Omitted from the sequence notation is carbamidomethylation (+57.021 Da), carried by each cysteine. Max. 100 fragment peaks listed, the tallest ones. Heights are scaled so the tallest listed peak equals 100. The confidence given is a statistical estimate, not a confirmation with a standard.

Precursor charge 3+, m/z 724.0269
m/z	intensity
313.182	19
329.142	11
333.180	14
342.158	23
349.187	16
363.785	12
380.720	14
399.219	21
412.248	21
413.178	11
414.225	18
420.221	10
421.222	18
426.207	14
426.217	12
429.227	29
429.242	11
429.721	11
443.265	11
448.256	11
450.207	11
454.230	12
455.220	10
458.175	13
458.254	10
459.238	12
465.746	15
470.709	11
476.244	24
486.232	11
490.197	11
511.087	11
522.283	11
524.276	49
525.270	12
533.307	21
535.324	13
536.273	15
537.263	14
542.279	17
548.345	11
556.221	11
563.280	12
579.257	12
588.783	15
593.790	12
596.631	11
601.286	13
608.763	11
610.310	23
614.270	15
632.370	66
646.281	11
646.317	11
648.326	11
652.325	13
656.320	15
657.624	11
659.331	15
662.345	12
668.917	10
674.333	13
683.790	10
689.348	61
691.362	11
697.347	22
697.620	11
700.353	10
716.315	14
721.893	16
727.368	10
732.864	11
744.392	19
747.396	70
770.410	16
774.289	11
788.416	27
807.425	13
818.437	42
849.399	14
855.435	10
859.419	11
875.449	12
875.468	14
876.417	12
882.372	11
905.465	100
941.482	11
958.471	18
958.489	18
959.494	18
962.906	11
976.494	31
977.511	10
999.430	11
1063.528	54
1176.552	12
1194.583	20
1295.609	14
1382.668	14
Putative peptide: NVVTQFVSTMSASADVLAMAK
Reliability: high
Mass error: -10.2 ppm
Backbone bonds with an ion: 16 of 20
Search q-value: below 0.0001
Neutral mass: 2169.059 Da
Order not shown by the fragments: N1-V3, M19-K21
Labelled peaks:
y(3): 349.187
y(4): 420.221
y(5): 533.307
y(6): 632.370
y(7): 747.396
y(8): 818.437
y(9): 905.465
y(11): 1063.528
y(13): 1295.609
y(13)^2+: 648.326
y(14): 1382.668
b(3): 313.182
b(4): 414.225
b(5): 542.279
b(6): 689.348
b(7): 788.416
b(8): 875.468
b(9): 976.494
b(11): 1194.583
y(12)-18^2+: 588.783
y(15)-17^2+: 732.864
b(5)-18: 524.276
b(5)-17: 525.270
b(7)-18: 770.410
b(9)-18: 958.489
b(9)-17: 959.494
b(11)-18: 1176.552
internal-ADVL: 399.219
internal-VTQF: 476.244

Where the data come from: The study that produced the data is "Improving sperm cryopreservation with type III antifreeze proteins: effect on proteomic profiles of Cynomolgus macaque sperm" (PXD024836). Conditions of this sample: organism: Macaca fascicularis; material: sperm. Digestion: trypsin. Acquired on timsTOF Pro.